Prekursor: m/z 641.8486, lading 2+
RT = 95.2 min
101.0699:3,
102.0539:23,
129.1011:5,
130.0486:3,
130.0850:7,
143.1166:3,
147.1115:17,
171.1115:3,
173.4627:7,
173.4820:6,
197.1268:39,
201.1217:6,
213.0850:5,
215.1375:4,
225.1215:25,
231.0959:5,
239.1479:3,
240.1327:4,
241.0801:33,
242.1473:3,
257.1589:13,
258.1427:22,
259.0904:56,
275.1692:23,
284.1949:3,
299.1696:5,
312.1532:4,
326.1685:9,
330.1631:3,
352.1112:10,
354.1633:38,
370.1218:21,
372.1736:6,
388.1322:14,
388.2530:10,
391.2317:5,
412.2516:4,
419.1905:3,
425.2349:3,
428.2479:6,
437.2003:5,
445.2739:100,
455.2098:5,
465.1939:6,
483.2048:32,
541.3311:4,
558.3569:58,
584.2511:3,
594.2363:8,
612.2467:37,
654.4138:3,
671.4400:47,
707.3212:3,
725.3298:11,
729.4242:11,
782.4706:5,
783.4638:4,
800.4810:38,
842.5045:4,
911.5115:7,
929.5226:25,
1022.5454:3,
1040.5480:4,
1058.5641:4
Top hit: (pyro)-QLEEDLLALQK (75%)
Observed mass: 1281.683 Da
Ion assignments:
* 147.11 = y1
* 275.17 = y2
* 388.25 = y3
* 800.48 = y7
* 929.52 = y8
* 1058.56 = y9
* 225.12 = b2
* 354.16 = b3
* 483.20 = b4
* 129.10 = y1-H2O
* 130.09 = y1-NH3
* 257.16 = y2-H2O
* 258.14 = y2-NH3
* 782.47 = y7-H2O
* 911.51 = y8-H2O
* 1040.55 = y9-H2O
* 465.19 = b4-H2O
* 197.13 = a2
* 326.17 = a3
* 455.21 = a4
* 372.17 = int(LEE)
* 101.07 = immonium Q
* 102.05 = immonium E

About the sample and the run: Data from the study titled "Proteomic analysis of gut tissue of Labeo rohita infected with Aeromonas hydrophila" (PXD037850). Origin (species): Labeo rohita. Sample details: material: intestine tissue; treatment: vehicle (PBS injection); time: 48 hours post infection. Digestion of the proteins employed trypsin. The spectra come from Orbitrap Fusion, and fragmentation was by HCD.